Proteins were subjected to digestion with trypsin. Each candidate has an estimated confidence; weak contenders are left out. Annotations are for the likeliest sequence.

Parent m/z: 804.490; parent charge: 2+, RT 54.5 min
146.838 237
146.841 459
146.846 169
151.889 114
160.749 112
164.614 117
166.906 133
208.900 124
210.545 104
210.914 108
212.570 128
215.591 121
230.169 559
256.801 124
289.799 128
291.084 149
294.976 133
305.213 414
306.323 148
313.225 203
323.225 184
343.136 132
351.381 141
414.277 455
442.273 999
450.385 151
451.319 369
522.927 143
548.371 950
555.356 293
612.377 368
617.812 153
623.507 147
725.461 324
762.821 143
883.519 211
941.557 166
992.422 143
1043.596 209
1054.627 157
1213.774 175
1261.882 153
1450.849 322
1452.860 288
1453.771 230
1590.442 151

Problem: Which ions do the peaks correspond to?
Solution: 305.213 (intact tag), 414.277 (a1), 442.273 (b1), 451.319 (y1), 548.371 (y2), 555.356 (b2), 612.377 (b3), 725.461 (b4), 883.519 (y5), 941.557 (b6-H2O)

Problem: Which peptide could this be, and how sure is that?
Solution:
#1 (tmtpro)-HIGISFTPK(tmtpro) [high, 99%]

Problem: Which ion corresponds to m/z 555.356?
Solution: The ion b2 gives the peak at m/z 555.356; it corresponds to the first 2 residues (HI), charge 1+.